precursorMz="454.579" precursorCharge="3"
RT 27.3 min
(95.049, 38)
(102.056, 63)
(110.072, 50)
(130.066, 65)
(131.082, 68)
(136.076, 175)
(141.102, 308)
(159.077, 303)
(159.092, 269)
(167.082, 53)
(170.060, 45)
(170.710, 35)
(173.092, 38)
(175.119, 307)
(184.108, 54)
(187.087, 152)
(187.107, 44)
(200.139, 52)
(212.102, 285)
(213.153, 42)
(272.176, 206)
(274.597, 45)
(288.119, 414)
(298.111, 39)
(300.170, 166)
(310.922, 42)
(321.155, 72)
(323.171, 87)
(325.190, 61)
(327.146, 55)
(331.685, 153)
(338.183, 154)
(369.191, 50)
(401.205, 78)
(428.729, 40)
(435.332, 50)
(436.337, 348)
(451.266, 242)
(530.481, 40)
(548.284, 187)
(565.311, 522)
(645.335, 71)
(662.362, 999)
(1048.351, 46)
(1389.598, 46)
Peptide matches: {"LWSAEIPNIYR": 0.50, "LWSAEIPNLYR": 0.50}
Observed mass: 1360.715 Da
Labelled peaks under the best match:
- y5, 662.362
- y4, 565.311
- int(SAE), 288.119
- y1, 175.119
- int(SA), 159.077
- int(PN), 212.102
- imm W, 159.092
- y3, 451.266
- a2, 272.176
- y4-17, 548.284
- imm Y, 136.076
- b2, 300.170
- y2, 338.183
- y5^2+, 331.685
- y5-17^2+, 323.171
- int(SAEI), 401.205
- y2-17, 321.155
- y5-17, 645.335
- int(SA-28), 131.082
- imm E, 102.056
- int(PN-28), 184.108
- b3-18, 369.191

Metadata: Enzyme used for proteolysis: trypsin. Fragmented using HCD.